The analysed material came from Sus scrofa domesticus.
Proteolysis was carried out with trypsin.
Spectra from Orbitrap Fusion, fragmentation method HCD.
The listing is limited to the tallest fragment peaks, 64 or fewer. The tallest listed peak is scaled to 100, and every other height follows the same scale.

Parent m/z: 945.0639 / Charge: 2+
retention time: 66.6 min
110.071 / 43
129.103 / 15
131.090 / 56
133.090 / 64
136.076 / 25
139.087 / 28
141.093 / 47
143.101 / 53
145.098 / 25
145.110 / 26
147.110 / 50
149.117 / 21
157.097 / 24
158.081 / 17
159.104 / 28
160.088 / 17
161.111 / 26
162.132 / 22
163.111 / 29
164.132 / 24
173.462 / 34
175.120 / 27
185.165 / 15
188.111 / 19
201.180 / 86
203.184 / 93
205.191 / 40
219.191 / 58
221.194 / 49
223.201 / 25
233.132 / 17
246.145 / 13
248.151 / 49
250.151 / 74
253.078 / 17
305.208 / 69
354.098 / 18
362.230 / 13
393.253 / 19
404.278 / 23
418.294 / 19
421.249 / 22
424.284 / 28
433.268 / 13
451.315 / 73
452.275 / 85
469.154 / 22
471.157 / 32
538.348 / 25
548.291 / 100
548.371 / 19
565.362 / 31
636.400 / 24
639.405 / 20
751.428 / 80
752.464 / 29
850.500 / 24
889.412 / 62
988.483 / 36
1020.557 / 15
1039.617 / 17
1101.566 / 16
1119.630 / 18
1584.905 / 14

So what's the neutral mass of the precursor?
1888.113 Da [(m/z − 1.00728) × 2].

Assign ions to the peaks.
[(451.315, "y1 +K[iTRAQ8plex]"), (538.348, "y2 +S"), (639.405, "y3 +T"), (1039.617, "y7"), (452.275, "b1 +[iTRAQ8plex]-F"), (565.362, "b2 +L"), (636.400, "b3 +A"), (751.428, "b4 +N[Deamidated]"), (850.500, "b5 +V"), (1020.557, "b7-H2O"), (1119.630, "b8-H2O"), (424.284, "a1")]

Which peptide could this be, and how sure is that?
[iTRAQ8plex]-FLAN[Deamidated]VSTVLTSK[iTRAQ8plex] (prob. 99%)

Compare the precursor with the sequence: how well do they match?
Theory gives m/z 945.0638; the error is then +0.1 ppm.

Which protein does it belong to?
Hemoglobin subunit alpha (HBA, P01965), residues 128 to 139 (shared; other genes: 5).